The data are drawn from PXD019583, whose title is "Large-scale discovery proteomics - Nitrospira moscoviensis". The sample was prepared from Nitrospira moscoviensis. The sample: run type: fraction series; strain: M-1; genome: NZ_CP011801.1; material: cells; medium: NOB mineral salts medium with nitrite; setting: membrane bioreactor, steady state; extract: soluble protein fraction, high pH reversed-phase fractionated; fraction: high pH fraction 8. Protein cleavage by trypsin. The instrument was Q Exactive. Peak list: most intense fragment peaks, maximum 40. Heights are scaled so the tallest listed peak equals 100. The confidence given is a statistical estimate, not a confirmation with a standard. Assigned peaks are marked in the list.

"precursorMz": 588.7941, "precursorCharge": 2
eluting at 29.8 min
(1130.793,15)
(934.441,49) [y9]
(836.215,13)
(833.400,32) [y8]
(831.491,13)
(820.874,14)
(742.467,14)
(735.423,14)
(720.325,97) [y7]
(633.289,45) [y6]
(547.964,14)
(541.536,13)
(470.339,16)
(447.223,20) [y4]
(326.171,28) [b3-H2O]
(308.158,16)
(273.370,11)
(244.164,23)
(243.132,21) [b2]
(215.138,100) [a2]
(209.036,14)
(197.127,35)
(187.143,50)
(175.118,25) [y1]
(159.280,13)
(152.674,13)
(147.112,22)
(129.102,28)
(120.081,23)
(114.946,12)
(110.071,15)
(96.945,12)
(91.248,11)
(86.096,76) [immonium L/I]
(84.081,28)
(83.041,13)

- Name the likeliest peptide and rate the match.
  EITLSGETGNR (99%)

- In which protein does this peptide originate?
  Formate--tetrahydrofolate ligase (fhs, A0A0K2GHY3), residues 175 to 185.

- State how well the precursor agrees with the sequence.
  Since the calculated m/z is 588.7964, the error works out to -3.9 ppm.

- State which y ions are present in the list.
  y1, y4, y6, y7, y8 and y9.